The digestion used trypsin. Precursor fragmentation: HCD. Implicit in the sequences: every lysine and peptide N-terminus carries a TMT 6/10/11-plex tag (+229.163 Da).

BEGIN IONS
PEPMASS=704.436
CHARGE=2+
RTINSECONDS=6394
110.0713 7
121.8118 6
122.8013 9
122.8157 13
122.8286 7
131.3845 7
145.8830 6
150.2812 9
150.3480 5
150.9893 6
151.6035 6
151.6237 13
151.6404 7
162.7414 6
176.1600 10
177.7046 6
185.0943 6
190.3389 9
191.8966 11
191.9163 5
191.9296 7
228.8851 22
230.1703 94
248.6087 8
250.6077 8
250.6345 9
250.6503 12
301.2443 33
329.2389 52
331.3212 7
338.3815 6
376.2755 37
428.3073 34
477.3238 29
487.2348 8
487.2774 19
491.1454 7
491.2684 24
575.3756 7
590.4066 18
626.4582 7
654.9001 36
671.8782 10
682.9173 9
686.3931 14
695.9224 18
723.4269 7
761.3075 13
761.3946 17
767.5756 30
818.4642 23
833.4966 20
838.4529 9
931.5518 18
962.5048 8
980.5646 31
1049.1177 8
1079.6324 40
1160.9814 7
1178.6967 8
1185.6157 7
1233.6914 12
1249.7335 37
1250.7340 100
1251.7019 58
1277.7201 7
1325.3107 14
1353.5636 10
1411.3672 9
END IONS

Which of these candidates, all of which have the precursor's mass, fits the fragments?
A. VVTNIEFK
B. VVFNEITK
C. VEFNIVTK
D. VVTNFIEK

The answer is B. Match counts for b and y ions: 5 for A, 11 for B, 5 for C and 5 for D.

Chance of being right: 99%
Explained peaks: 230.17: tag ion, 301.24: a1, 329.24: b1, 376.28: y1, 428.31: b2, 477.32: y2, 575.38: b3, 590.41: y3, 695.92: prec-NH3^2, 818.46: b5, 833.50: y5, 931.55: b6, 980.56: y6, 1079.63: y7